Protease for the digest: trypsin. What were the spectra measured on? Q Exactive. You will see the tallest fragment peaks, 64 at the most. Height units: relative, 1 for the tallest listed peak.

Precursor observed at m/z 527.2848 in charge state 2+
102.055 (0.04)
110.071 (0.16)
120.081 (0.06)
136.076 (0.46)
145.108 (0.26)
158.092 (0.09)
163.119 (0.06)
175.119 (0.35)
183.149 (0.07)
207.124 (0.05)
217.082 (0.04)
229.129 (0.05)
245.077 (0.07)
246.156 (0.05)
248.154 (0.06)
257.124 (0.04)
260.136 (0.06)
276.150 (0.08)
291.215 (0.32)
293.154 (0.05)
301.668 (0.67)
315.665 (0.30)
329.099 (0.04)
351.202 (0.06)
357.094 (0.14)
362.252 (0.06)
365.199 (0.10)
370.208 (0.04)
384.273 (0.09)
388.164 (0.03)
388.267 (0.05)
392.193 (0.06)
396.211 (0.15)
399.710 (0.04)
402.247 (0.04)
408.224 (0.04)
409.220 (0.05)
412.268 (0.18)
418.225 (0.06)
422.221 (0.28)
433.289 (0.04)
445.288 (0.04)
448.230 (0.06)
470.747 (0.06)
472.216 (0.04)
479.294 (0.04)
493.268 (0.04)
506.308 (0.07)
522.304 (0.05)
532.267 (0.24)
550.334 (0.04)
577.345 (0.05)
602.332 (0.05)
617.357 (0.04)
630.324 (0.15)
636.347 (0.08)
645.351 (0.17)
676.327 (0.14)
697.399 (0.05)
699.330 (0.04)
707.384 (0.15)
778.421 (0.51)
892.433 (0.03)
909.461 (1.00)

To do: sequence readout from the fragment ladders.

The 2+ precursor ion, m/z 527.2848, has neutral mass 1052.555 Da.

In the y series, reading runs from the C-terminus and begins at water plus a proton (19.018):
y1 175.119: +156.101 = R
y2 246.156: +71.037 = A
y3 409.220: +163.064 = Y
y4 522.304: +113.084 = L/I
y5 636.347: +114.043 = N
y6 707.384: +71.037 = A
y7 778.421: +71.037 = A
Going from the last y ion to the whole peptide (MH+): 275.14 = M with the terminal +144.10

b-ion ladder, read starting at the N-terminus, from a single proton (1.007):
b1 276.150: +275.143 = M with the terminal +144.10
b3 418.225: +142.075 = maybe A + A
b4 532.267: +114.042 = N
b5 645.351: +113.084 = L/I
Subtract the last b ion from the whole peptide (MH+, less water): 390.20 = residues not identified by this step

The peptide matched here is (+144.10)-MAANLYAR; its mass is calculated as 1052.556 Da. Note that the steps do not separate L from I.

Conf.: very high
Annotated peaks: 175.119 = y1 +R; 246.156 = y2 +A; 409.220 = y3 +Y; 522.304 = y4 +L; 636.347 = y5 +N; 707.384 = y6 +A; 778.421 = y7 +A; 276.150 = b1 +(+144.10)-M; 418.225 = b3 +AA; 532.267 = b4 +N; 645.351 = b5 +L; 158.092 = y1-NH3; 229.129 = y2-NH3; 392.193 = y3-NH3; 248.154 = a1; 617.357 = a5; 257.124 = AAN internal; 370.208 = AANL internal; 136.076 = imm(Y); 145.108 = whole tag